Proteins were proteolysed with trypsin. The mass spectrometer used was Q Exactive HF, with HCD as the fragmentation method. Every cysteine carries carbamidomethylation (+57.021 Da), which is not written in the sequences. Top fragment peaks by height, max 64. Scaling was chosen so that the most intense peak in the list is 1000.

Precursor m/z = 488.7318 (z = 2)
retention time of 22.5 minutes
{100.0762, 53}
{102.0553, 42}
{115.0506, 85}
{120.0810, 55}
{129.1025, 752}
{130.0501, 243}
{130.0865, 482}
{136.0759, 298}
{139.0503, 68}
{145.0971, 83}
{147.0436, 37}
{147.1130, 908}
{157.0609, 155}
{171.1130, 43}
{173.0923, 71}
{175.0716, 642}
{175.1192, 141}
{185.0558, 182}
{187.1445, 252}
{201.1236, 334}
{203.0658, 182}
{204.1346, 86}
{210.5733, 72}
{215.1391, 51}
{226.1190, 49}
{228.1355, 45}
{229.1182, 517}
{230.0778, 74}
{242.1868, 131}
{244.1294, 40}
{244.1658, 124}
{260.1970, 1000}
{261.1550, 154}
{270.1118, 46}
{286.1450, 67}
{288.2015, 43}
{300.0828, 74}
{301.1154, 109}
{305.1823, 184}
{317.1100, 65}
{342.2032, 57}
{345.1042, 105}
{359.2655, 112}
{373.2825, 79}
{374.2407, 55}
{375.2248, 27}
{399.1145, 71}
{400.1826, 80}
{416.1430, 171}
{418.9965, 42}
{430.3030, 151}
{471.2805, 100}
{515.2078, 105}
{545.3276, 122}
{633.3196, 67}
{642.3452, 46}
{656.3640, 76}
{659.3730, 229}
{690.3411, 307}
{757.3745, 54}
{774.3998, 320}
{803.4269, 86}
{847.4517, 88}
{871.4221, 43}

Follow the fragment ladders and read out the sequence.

The precursor ion at m/z 488.7318 carries charge 2+, so its neutral mass is 975.449 Da.

y series, read from the C-terminus, starting from water plus a proton (19.018):
y1 147.1130: +128.0952 = K
y2 260.1970: +113.0840 = L/I
y3 359.2655: +99.0685 = V
y4 430.3030: +71.0375 = A
y5 545.3276: +115.0246 = D
y6 659.3730: +114.0454 = N
y7 774.3998: +115.0268 = D
Intact peptide (MH+) less the final y ion: 202.06 = possibly D + S

These steps get as far as <202.06>DNDAVLK, leaving the gaps open. L = Leu or Ile.

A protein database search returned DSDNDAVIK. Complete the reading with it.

202.06: DS, 202.059 by calculation
Total: 975.451 Da calculated, 975.449 Da from the precursor.

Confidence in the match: confident, 99%
Peak labels: [(147.1130, "y1"), (260.1970, "y2"), (359.2655, "y3"), (430.3030, "y4"), (545.3276, "y5"), (659.3730, "y6"), (774.3998, "y7"), (203.0658, "b2"), (129.1025, "y1-18"), (130.0865, "y1-17"), (242.1868, "y2-18"), (642.3452, "y6-17"), (757.3745, "y7-17"), (185.0558, "b2-18"), (300.0828, "b3-18"), (175.0716, "a2"), (171.1130, "int AV"), (230.0778, "int DN"), (301.1154, "int NDA"), (317.1100, "int SDN"), (345.1042, "int DND"), (400.1826, "int NDAV"), (416.1430, "int DNDA")]
Further peaks fit a co-eluting peptide: ATIGGSDINK, charge 2, m/z 488.26; its peaks: b2 173.0923, y2 261.1550, y3 374.2407, y6 633.3196, y7 690.3411, y8 803.4269